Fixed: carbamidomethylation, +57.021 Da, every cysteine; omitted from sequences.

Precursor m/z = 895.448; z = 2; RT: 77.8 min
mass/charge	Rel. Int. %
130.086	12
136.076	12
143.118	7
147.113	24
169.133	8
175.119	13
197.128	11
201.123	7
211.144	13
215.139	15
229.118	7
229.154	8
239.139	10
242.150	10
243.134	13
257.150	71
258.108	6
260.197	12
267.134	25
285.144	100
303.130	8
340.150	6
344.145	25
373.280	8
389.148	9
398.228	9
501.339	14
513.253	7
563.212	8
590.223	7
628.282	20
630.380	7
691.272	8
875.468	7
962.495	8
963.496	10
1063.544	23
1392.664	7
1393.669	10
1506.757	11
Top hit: [+42.0106]-LELDDVTSNMEQIIK
How sure: very strong
Modified residues: acetylation on the N-terminus; Molecular formula: C76H128N18O29S; Calculated mass: 1788.8815 Da; Bonds covered: 12 of 14; Residues the ladder does not order: L1-E2, N9-M10
Fragment matches: y1 = 147.113, y2 = 260.197, y3 = 373.280, y4 = 501.339, y5 = 630.380, y7 = 875.468, y8 = 962.495, y9 = 1063.544, y12 = 1392.664, b2 = 285.144, b3 = 398.228, b4 = 513.253, b5 = 628.282, y1-NH3 = 130.086, b2-H2O = 267.134, a2 = 257.150, internal VT = 201.123, internal EL-CO = 215.139, internal LD = 229.118, internal QI = 242.150, internal EL = 243.134, internal EQ = 258.108, internal TSN = 303.130, internal LDD = 344.145, internal MEQ = 389.148, y8 isotope = 963.496, y12 isotope = 1393.669

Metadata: Sample species: Homo sapiens. Conditions of this sample: clinical group: histologically normal; time: fetal; material: heart; extract: SDS-PAGE gel protein fractionation; method: gel fractionation, LTQ Orbitrap Velos; fraction: 06. The proteins underwent trypsin digestion. For these spectra the fragmentation method was HCD.